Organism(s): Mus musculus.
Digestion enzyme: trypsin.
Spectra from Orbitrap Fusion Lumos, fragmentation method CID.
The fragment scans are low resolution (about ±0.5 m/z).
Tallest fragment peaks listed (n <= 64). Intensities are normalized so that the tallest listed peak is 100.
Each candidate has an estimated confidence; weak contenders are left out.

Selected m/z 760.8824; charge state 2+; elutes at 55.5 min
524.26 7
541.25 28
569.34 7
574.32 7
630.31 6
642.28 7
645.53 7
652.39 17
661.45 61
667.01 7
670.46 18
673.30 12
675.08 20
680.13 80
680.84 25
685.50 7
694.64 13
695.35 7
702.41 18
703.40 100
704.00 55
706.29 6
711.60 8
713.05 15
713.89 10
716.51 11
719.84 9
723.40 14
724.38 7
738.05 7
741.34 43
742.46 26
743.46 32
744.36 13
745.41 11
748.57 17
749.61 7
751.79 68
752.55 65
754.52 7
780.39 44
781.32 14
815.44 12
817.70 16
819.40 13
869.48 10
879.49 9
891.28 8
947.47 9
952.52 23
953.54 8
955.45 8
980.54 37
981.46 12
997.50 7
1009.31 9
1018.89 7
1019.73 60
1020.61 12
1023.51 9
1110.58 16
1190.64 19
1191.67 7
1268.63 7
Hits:
1. SGDAPITVQQLGTAY (confidence 0.99)
Mods: none
Molecular formula: C66H105N17O24
Calculated monoisotopic mass: 1519.7518 Da
Intensity explained: 31%
Bond coverage: 8 of 14
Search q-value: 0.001
Protein match: Sideroflexin-3 (Sfxn3, Q91V61)
Position in protein: 136-150
Organism: Mus musculus
Measured neutral mass: 1519.750 Da
Peptide ends: one end was not made by the enzyme
Peak assignments:
524.26 → y5
541.25 → b6
642.28 → b7
652.39 → y6
723.40 → b8-H2O
741.34 → b8
742.46 → b8 M+1
751.79 → prec-H2O²⁺
780.39 → y7
781.32 → y7 M+1
869.48 → b9
879.49 → y8
980.54 → y9
981.46 → y9 M+1
997.50 → b10
1110.58 → b11
1190.64 → y11
1191.67 → y11 M+1
1268.63 → b13